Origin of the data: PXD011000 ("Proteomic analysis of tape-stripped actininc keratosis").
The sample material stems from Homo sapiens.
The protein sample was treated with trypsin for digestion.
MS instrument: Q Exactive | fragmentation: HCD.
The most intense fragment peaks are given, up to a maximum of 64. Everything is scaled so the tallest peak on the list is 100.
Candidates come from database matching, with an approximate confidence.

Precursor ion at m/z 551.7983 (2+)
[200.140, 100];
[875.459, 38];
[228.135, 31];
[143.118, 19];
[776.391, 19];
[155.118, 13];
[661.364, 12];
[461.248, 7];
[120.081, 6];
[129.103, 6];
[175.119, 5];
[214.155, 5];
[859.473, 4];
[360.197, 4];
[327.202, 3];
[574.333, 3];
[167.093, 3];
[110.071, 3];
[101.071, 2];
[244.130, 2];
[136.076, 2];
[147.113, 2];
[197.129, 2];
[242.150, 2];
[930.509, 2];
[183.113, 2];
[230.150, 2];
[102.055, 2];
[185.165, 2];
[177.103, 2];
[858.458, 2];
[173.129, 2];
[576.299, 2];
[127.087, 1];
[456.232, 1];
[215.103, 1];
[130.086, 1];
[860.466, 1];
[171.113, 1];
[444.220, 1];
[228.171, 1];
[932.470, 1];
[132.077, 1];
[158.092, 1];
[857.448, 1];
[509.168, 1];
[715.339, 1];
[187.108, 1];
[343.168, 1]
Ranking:
1) (+57.02)-GIVDSITGQR 0.65
Peak assignments:
| m/z | ion |
|---|---|
| 200.14 | a2 |
| 875.46 | y8 |
| 228.14 | b2 |
| 776.39 | y7 |
| 661.36 | y6 |
| 461.25 | y4 |
| 175.12 | y1 |
| 360.20 | y3 |
| 327.20 | b3 |
| 574.33 | y5 |
| 101.07 | imm Q |
| 215.10 | int(VD) |
| 444.22 | y4-NH3 |
| 158.09 | y1-NH3 |
| 857.45 | y8-H2O |
| 187.11 | int(VD-CO) |